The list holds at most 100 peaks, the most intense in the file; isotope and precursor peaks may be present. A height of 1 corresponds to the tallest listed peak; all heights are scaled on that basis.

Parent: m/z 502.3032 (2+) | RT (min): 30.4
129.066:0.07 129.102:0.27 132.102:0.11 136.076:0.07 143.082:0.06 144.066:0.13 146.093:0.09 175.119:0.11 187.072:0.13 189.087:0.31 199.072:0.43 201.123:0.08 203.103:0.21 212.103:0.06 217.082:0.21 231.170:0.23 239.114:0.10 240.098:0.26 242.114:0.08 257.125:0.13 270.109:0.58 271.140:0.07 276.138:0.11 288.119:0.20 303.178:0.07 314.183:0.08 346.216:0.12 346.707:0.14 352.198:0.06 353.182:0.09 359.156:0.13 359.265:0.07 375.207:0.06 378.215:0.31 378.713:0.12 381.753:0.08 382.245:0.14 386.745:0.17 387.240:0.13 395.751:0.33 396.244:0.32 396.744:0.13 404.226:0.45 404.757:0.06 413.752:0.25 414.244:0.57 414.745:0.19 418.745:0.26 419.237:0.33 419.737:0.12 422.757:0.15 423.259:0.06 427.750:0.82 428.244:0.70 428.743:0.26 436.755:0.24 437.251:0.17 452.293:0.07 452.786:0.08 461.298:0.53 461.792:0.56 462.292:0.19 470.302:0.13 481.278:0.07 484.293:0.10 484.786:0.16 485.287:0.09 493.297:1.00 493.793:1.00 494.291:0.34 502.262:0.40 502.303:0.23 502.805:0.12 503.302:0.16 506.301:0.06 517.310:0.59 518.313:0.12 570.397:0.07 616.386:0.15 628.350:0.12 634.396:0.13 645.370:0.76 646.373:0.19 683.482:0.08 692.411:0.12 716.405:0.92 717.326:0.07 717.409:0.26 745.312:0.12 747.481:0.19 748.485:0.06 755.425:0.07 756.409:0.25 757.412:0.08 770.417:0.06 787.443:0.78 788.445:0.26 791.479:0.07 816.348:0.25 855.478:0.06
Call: QQLKM[Oxidation]KVI (0.99)
PTMs: oxidation on M5
Matched intensity: 34%
Backbone bonds with an ion: 6 of 7
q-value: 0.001
Taxon: Homo sapiens
Order not shown by the fragments: none
Ions assigned: 132.10 y1, 231.17 y2, 359.27 y3, 506.30 y4, 634.40 y5, 747.48 y6, 257.13 b2, 436.76 b7++, 570.40 y5-CH4SO, 683.48 y6-CH4SO, 239.11 b2-H2O, 240.10 b2-NH3, 352.20 b3-H2O, 353.18 b3-NH3, 481.28 b4-NH3, 755.43 b6-H2O, 756.41 b6-NH3, 378.22 b6-H2O++, 855.48 b7-NH3, 427.75 b7-H2O++, 428.24 b7-NH3++, 470.30 precursor-CH4SO++, 493.30 precursor-H2O++, 493.79 precursor-NH3++, 502.30 precursor++, 375.21 internal M[Oxidation]KV, 503.30 internal KM[Oxidation]KV, 378.71 b6-H2O++ 13C, 428.74 b7-NH3++ 13C, 494.29 precursor-NH3++ 13C, 502.81 precursor++ 13C, 748.49 y6 13C, 757.41 b6-NH3 13C

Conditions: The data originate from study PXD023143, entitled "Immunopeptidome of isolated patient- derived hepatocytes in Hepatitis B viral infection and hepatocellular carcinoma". Material from Homo sapiens was analysed. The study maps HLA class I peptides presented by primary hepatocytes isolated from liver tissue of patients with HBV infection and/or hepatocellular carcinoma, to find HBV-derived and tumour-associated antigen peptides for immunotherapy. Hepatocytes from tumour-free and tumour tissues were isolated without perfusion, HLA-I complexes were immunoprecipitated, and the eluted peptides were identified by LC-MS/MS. HLA-I immunoprecipitation from isolated hepatocytes; peptides eluted with 0.15% TFA, 10 kDa filtered, C18/HLB desalted; nanoLC (50 cm C18, 2 h gradient) on Orbitrap Fusion Lumos, positive mode, DDA with HCD fragmentation. Sample details: extract: HLA-I bound peptides (immunoprecipitation). Measurement was carried out with no protease digestion. Which instrument and fragmentation? Orbitrap Fusion Lumos and HCD.